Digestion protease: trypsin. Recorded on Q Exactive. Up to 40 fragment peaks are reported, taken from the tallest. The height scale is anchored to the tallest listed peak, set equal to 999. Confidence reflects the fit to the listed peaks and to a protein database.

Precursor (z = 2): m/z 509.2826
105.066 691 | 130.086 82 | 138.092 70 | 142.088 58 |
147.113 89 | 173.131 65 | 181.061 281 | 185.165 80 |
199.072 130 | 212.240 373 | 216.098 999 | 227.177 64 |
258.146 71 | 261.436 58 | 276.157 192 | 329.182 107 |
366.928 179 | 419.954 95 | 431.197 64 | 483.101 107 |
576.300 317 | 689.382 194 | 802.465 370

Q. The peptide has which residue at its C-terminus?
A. Lysine, symbol K.

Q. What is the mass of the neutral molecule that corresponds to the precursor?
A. Computed: 1016.551 Da. Method: (m/z − 1.00728) × 2.

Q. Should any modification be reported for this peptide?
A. None.

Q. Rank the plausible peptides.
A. SQLINSVEK [99%]

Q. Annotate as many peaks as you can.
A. 147.113: y1, 276.157: y2, 576.300: y5, 689.382: y6, 802.465: y7, 216.098: b2, 329.182: b3, 130.086: y1-NH3, 258.146: y2-H2O, 199.072: b2-NH3, 227.177: internal-LI

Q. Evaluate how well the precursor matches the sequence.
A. Referenced to the computed m/z of 509.2824, the error is +0.4 ppm.

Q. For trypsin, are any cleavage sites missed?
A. No missed sites.

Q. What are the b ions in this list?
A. b2 and b3.

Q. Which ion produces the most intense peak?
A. The peak at m/z 216.098 is the ion b2, which here means the first 2 residues (SQ), charge 1+.